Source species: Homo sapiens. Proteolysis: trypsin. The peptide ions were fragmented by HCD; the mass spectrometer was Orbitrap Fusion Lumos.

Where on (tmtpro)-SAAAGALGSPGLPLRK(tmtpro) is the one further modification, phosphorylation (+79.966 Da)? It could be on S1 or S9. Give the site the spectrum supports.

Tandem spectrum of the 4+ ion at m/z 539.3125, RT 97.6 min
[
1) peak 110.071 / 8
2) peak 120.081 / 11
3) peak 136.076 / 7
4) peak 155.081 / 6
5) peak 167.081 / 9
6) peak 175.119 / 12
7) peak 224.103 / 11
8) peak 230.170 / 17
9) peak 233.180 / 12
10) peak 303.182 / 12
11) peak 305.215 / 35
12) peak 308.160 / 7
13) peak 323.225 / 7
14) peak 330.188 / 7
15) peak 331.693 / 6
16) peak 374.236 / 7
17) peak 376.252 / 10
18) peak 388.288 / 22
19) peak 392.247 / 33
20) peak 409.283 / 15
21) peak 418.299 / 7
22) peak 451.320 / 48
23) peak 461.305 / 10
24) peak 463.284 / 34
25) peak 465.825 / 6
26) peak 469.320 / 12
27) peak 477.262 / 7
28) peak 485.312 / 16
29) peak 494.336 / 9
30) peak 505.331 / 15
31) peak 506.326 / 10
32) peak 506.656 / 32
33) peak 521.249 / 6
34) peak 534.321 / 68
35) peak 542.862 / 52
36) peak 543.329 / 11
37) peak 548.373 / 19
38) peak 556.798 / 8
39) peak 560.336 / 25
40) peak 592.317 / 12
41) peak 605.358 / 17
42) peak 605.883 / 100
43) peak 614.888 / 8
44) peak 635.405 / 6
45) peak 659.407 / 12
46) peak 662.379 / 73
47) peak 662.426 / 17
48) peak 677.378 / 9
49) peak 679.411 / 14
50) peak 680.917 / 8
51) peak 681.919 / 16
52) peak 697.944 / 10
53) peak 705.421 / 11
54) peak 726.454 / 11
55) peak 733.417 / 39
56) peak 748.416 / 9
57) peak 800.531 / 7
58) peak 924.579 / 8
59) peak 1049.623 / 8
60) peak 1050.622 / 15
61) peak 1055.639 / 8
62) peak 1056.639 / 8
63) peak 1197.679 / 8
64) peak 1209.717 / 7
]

S9 is the modified position, so the peptide reads (tmtpro)-SAAAGALGS(ph)PGLPLRK(tmtpro). Checked against b3+ at 534.321, b5+ at 662.379 and b6+ at 733.417: S9 fits, no fit for S1.

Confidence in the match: 0.99
Ion assignments: 605.88 -> y9-H3PO4++, 662.38 -> b5+, 534.32 -> b3+, 542.86 -> y7++, 451.32 -> y1+, 733.42 -> b6+, 305.22 -> whole tag, 463.28 -> b2+, 392.25 -> b1+, 662.43 -> y10-H3PO4++, 605.36 -> b4+, 409.28 -> y4++, 726.45 -> y12-H3PO4++, 705.42 -> a6+, 697.94 -> y11-H3PO4++, 506.33 -> a3+, 494.34 -> y6++, 800.53 -> y4-NH3+, 465.83 -> y5++, 155.08 -> int PG